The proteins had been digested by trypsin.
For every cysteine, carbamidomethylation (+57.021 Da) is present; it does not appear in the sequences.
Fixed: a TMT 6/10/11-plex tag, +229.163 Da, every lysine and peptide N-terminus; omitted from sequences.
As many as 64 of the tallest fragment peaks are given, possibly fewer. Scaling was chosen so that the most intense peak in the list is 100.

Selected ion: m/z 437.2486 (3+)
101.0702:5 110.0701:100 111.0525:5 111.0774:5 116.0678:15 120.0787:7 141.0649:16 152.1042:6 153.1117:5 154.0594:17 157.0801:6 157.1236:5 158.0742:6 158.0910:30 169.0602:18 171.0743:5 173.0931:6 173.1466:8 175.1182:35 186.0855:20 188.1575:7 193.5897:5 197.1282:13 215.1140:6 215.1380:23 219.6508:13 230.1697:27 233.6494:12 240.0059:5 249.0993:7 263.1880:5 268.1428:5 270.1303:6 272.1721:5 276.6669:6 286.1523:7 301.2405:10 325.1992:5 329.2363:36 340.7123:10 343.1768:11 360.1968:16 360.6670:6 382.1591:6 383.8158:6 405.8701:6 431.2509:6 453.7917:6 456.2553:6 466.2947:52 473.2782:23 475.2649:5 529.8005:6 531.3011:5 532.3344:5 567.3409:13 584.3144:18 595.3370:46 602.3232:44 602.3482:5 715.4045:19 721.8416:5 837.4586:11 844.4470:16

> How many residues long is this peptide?
Its length is 9 residues.

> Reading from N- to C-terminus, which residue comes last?
R = arginine.

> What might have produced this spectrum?
VHELELGQR (confident)

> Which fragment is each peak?
m/z 110.0701: Imm-H
m/z 466.2947: b2
m/z 595.3370: b3
m/z 602.3232: y5
m/z 329.2363: b1
m/z 175.1182: y1
m/z 158.0910: y1-NH3
m/z 230.1697: tag ion
m/z 473.2782: y4
m/z 186.0855: internal-GQ
m/z 715.4045: y6
m/z 584.3144: y5-H2O
m/z 844.4470: y7
m/z 360.1968: y3
m/z 567.3409: a3
m/z 233.6494: b2²⁺
m/z 837.4586: b5
m/z 301.2405: a1
m/z 286.1523: y2-NH3
m/z 431.2509: precursor-H2O³⁺
m/z 456.2553: y4-NH3
m/z 101.0702: Imm-Q

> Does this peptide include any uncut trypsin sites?
There are none.

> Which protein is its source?
Ubiquitin-related modifier 1 homolog (HaLaN_02311, A0A699YBF3, Haematococcus lacustris), residues 34 to 42 (other genes whose proteins hold it: 1).

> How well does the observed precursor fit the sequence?
Calculated m/z 437.2524 implies an error of -8.6 ppm.

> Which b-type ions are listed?
b1, b2, b3 and b5.